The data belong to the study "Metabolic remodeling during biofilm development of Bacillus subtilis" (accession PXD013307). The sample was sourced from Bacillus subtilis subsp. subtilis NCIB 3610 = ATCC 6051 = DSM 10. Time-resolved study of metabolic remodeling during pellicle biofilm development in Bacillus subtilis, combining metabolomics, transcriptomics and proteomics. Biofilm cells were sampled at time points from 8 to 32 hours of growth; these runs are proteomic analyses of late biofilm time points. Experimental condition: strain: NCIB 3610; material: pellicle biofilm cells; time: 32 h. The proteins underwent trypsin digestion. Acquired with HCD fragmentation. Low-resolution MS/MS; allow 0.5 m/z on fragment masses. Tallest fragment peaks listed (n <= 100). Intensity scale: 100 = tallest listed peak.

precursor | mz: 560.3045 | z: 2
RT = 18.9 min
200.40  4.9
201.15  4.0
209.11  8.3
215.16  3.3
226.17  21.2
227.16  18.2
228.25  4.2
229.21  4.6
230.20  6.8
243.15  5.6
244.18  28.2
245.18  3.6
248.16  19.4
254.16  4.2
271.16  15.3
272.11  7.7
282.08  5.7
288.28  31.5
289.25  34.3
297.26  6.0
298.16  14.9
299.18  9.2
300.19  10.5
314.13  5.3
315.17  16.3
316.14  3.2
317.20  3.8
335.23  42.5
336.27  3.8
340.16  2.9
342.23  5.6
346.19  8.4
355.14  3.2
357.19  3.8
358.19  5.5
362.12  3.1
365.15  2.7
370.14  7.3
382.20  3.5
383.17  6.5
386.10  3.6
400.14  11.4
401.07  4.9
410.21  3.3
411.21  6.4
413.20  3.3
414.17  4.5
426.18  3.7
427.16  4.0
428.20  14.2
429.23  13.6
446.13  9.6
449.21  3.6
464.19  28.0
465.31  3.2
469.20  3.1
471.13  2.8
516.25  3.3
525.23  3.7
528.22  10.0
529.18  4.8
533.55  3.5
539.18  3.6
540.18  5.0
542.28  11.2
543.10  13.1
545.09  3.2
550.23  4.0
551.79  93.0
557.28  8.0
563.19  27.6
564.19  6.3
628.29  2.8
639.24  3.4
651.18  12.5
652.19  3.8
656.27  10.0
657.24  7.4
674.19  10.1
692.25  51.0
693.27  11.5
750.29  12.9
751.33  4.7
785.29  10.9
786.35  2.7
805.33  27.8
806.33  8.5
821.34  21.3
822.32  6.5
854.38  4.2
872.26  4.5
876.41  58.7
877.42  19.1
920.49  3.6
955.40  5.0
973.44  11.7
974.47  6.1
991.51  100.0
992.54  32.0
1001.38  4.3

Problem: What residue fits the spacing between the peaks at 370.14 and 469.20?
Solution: Peak-to-peak difference 99.06; matches valine (V), residue mass 99.07.

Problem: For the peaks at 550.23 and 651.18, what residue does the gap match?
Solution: The peaks are 100.95 apart, matching threonine (T) with residue mass 101.05.

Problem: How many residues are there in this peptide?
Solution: It contains 12 residues.

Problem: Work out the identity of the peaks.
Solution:
m/z 248.16: y2
m/z 362.12: y3
m/z 449.21: y4
m/z 550.23: y5
m/z 651.18: y6
m/z 750.29: y7
m/z 821.34: y8
m/z 920.49: y9
m/z 991.51: y10
m/z 370.14: b5
m/z 469.20: b6
m/z 973.44: b11
m/z 854.38: b10-H2O
m/z 955.40: b11-H2O
m/z 271.16: a4
m/z 342.23: a5
m/z 542.28: a7
m/z 652.19: y6 isotope
m/z 751.33: y7 isotope
m/z 822.32: y8 isotope
m/z 992.54: y10 isotope

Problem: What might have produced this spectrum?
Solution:
* AGAVAVTTSNTK	0.99

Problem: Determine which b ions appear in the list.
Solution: b5, b6 and b11.

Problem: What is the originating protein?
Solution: Glycerol uptake operon antiterminator regulatory protein (glpP, P30300), residues 168 to 179.

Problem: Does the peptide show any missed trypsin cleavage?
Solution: No missed sites.

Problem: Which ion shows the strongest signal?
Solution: What appears at m/z 991.51 is y10, namely the last 10 residues (AVAVTTSNTK), charge 1+.